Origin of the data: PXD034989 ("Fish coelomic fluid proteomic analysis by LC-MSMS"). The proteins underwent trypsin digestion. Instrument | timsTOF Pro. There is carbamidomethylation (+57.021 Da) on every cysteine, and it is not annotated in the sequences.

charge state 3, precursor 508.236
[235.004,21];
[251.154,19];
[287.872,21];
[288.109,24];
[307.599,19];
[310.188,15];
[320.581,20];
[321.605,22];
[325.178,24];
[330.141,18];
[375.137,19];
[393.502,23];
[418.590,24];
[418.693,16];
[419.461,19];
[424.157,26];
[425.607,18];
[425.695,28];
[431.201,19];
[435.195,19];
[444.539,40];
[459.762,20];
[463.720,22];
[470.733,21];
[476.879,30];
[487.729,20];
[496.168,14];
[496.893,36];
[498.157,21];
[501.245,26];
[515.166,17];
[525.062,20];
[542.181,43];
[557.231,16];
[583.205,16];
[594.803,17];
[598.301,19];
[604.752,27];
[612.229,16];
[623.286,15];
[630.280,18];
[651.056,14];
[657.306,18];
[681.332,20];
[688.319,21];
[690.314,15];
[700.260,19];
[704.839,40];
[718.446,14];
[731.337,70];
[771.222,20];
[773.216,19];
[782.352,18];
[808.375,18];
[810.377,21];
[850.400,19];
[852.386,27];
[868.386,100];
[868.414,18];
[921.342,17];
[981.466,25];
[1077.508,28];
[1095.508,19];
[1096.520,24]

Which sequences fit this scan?
- DPSQNIHTEYYR (prob. 99%)

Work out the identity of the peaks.
501.245 (y3) | 630.280 (y4) | 868.386 (y6) | 981.466 (y7) | 1095.508 (y8) | 425.695 (y6-H2O^2+) | 1077.508 (y8-H2O) | 1096.520 (y8 isotope)

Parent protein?
Phosphoglucomutase 2 (PGM2, A0A674CF98, Salmo trutta), residues 219 to 230.

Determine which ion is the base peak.
Assignment for m/z 868.386: y6, i.e. the last 6 residues (HTEYYR), charge 1+.

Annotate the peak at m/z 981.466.
At m/z 981.466 the ion is y7, which denotes the last 7 residues (IHTEYYR), charge 1+.

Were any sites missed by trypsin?
None present.